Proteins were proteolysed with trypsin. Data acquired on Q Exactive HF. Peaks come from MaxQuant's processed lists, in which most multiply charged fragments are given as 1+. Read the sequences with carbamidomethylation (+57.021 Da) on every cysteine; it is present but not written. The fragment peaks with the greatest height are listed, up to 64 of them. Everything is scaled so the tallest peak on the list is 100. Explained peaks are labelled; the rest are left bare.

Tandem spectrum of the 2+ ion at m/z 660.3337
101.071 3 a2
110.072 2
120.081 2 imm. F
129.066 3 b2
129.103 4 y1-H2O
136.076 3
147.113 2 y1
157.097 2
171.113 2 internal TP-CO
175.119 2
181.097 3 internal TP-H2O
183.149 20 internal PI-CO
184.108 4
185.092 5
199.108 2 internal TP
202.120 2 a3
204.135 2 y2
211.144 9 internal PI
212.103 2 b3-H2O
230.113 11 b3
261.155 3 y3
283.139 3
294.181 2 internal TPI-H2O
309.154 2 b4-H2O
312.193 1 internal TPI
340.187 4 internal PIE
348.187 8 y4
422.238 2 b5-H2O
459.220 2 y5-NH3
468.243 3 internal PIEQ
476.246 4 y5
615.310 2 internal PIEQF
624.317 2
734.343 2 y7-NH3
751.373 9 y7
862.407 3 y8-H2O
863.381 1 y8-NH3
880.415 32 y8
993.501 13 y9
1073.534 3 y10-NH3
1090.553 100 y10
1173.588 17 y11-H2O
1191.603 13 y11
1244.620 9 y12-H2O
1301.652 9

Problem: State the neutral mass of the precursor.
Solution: Subtract 1.00728 from the m/z and multiply the result by 2: 1318.653 Da.

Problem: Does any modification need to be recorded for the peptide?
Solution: Negative.

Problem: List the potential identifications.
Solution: GATPIEQFQSGGK (very high, 99%)

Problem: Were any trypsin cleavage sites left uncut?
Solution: The peptide contains none.

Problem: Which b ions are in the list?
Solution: b2 and b3.